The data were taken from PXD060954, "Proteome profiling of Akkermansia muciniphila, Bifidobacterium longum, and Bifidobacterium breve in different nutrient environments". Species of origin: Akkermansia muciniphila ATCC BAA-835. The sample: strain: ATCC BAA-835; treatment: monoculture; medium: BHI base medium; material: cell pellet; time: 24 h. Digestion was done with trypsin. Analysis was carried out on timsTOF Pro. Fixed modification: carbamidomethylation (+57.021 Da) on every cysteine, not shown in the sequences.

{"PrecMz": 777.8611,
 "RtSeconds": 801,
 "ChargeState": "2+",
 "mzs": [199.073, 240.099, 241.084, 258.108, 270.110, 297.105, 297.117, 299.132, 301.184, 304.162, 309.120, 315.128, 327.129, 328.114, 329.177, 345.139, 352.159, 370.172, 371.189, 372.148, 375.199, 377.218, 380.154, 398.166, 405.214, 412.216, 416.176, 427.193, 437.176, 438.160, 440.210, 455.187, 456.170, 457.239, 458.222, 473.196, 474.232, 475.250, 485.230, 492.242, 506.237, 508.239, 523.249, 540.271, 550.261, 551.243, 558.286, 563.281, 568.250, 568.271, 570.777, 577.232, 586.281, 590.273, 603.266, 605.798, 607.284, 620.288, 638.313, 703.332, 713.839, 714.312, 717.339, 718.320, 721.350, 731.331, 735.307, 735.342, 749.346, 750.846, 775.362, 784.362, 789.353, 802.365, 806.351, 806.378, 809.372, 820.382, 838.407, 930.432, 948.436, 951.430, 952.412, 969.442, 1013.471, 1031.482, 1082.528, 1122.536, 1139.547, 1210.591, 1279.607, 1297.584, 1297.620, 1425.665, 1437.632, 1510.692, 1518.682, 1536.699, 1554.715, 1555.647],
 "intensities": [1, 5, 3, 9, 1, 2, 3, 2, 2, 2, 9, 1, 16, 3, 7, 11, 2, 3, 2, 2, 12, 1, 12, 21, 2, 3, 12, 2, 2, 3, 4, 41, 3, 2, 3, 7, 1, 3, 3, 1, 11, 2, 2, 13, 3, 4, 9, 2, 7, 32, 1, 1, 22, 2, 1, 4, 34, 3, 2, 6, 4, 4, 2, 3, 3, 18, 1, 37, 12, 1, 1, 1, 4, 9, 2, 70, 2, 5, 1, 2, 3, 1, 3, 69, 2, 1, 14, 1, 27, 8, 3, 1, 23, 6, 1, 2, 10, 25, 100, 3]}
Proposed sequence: EQSAGLYAQTMAER
Confidence: near certain
Mods: none
Molecular formula: C64H103N19O24S
Monoisotopic mass: 1553.7144 Da
Error: -4.3 ppm
Bond coverage: 12 of 13
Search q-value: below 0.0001
Ions assigned: 240.099: b2-H2O | 241.084: b2-NH3 | 258.108: b2 | 304.162: y2 | 327.129: b3-H2O | 328.114: b3-NH3 | 345.139: b3 | 375.199: y3 | 398.166: b4-H2O | 405.214: internal-AGLY | 416.176: b4 | 455.187: b5-H2O | 456.170: b5-NH3 | 473.196: b5 | 485.230: y8++ | 506.237: y4 | 558.286: a6 | 568.271: b6-H2O | 586.281: b6 | 605.798: y11++ | 607.284: y5 | 717.339: y6-H2O | 718.320: y6-NH3 | 721.350: a7 | 731.331: b7-H2O | 735.342: y6 | 749.346: b7 | 789.353: y7-NH3 | 802.365: b8-H2O | 806.378: y7 | 820.382: b8 | 930.432: b9-H2O | 948.436: b9 | 951.430: y8-H2O | 952.412: y8-NH3 | 969.442: y8 | 1031.482: b10-H2O | 1082.528: y9 | 1122.536: y10-NH3 | 1139.547: y10 | 1210.591: y11 | 1279.607: y12-H2O | 1297.620: y12 | 1425.665: y13 | 1554.715: p